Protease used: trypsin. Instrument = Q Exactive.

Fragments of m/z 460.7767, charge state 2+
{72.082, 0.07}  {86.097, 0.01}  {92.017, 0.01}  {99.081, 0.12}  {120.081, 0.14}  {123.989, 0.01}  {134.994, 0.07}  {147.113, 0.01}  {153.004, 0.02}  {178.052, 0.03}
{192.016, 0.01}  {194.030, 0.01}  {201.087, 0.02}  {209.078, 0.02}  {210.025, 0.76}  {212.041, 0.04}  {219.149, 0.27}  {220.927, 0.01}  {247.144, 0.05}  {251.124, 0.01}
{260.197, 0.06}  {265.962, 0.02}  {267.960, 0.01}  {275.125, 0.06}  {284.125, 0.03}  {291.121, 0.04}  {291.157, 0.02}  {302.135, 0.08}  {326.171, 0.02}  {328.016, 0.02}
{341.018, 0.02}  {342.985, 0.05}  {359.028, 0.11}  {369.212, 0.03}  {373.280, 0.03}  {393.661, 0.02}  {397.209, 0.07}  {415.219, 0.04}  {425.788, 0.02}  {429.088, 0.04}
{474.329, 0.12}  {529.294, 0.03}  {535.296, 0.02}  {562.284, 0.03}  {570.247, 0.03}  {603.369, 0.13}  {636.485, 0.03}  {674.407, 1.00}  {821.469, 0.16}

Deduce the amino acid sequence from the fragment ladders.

The precursor sits at m/z 460.7767 with charge 2+, so the neutral mass is 919.539 Da.

y-ion series, C-terminus onward, starting at 19.018 (water plus a proton):
y1 147.113: +128.095 = K
y2 260.197: +113.084 = L/I
y3 373.280: +113.083 = L/I
y4 474.329: +101.049 = T
y5 603.369: +129.040 = E
y6 674.407: +71.038 = A
y7 821.469: +147.062 = F
From the final y ion to the full peptide (MH+): 99.08 = V

The spectrum is assigned to VFAETLLK, calculated mass 919.538 Da. Telling L from I takes more than these masses.

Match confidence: very high, 99%
Assigned peaks:
ion	m/z
y1	147.113
y2	260.197
y3	373.280
y4	474.329
y5	603.369
y6	674.407
y7	821.469
b2	247.144
a2	219.149
internal AE	201.087
internal AET-H2O	284.125
internal AET	302.135
internal AETL	415.219
imm(V)	72.082
imm(L/I)	86.097
imm(F)	120.081